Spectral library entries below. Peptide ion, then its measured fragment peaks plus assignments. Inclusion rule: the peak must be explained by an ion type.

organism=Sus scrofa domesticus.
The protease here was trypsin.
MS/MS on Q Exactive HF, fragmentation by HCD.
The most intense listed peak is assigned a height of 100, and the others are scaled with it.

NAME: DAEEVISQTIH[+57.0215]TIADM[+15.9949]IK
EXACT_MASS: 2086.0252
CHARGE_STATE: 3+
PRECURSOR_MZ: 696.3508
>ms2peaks
147.113 <13> = y1
159.077 <100> = a2
173.092 <7> = int(AE-CO)
183.113 <8> = int(IS-H2O)
185.165 <16> = int(VI-CO)
187.072 <97> = b2
187.143 <8> = int(TI-CO)
201.087 <15> = int(AE)
201.123 <15> = int(IS)
211.109 <9> = int(EV-H2O)
213.161 <7> = int(VI)
215.139 <8> = int(TI)
216.098 <9> = int(SQ)
229.119 <8> = int(EV)
231.098 <12> = int(EE-CO)
241.082 <27> = int(EE-H2O)
259.093 <68> = int(EE)
260.196 <11> = y2
288.120 <13> = a3
298.105 <8> = b3-H2O
299.135 <17> = int(SQT-H2O)
308.171 <8> = int(IH[+57.0215])
316.115 <73> = b3
317.147 <12> = int(SQT)
329.182 <8> = int(ISQ)
330.130 <11> = int(AEE)
340.152 <10> = int(EEV-H2O)
343.234 <22> = y3-CH4SO
358.163 <16> = int(EEV)
407.232 <22> = y3
417.162 <11> = a4
445.156 <68> = b4
469.261 <15> = y8-CH4SO^2+
492.251 <9> = y8-H2O^2+
501.259 <20> = y8^2+
522.262 <13> = y4
529.300 <16> = y5-CH4SO
544.222 <30> = b5
557.807 <11> = y9^2+
593.295 <24> = y5
663.851 <12> = y11-NH3^2+
672.360 <14> = y11^2+
683.867 <40> = y12-CH4SO^2+
706.381 <15> = y6
706.865 <13> = y12-H2O^2+
707.364 <13> = y12-NH3^2+
715.869 <82> = y12^2+
740.410 <37> = y13-CH4SO^2+
743.432 <27> = y7-CH4SO
763.403 <12> = y13-H2O^2+
763.910 <15> = y13-NH3^2+
772.411 <73> = y13^2+
789.951 <18> = y14-CH4SO^2+
807.433 <33> = y7
821.942 <22> = y14^2+
822.448 <30> = y14^2+ isotope
854.471 <15> = y15-CH4SO^2+
886.475 <12> = y15^2+
1001.505 <43> = y8
1366.734 <14> = y12-CH4SO
Estimated confidence: 0.90